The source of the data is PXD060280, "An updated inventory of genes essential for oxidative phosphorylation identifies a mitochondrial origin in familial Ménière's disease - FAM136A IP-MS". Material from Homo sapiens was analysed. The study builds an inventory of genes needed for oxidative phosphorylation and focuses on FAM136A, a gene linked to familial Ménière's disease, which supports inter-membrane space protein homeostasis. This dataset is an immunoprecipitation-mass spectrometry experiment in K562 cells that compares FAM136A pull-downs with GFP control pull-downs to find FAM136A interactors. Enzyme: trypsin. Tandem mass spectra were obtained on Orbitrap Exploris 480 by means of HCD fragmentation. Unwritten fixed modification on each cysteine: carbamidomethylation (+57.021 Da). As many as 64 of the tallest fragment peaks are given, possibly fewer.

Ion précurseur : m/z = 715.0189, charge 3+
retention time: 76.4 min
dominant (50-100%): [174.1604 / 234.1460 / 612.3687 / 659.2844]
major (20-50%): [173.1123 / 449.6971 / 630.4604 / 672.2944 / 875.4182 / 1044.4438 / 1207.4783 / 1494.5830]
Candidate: KQLIEPVQYDEQGM[Dioxidation]AFSK, probability 35%
What each peak is:
  234.1460 y2
  612.3687 b5
  659.2844 y11-18^2
  672.2944 y6
  1044.4438 y9
  1207.4783 y10